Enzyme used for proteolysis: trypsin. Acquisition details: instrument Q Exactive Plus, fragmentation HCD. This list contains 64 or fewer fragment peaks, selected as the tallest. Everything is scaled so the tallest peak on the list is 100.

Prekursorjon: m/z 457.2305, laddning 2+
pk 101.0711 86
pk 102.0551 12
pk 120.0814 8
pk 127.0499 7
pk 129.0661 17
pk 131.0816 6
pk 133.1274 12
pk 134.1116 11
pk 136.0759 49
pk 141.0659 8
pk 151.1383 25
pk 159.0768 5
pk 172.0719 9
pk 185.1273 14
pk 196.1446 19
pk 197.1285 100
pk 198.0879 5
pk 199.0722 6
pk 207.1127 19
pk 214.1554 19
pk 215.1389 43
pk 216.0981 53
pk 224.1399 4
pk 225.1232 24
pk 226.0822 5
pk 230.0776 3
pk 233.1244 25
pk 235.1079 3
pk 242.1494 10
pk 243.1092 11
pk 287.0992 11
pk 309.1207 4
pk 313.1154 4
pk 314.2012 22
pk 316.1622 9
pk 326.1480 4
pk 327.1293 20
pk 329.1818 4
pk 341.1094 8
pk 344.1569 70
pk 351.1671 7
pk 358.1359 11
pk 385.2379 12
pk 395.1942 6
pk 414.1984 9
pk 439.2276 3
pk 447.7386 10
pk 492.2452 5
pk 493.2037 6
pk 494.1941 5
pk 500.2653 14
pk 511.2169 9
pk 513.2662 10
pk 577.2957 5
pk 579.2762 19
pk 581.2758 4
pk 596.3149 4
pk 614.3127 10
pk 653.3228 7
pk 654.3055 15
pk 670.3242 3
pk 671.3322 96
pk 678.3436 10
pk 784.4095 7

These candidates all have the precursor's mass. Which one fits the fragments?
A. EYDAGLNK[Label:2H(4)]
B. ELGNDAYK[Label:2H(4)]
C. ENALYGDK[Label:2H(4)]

B, that is, ELGNDAYK[Label:2H(4)].

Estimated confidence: 99%
Peak identities:
151.1383: y1
314.2012: y2
385.2379: y3
500.2653: y4
614.3127: y5
671.3322: y6
784.4095: y7
414.1984: b4
133.1274: y1-H2O
134.1116: y1-NH3
653.3228: y6-H2O
654.3055: y6-NH3
225.1232: b2-H2O
511.2169: b5-H2O
102.0551: a1
215.1389: a2
287.0992: int(GND)
358.1359: int(GNDA)
136.0759: imm Y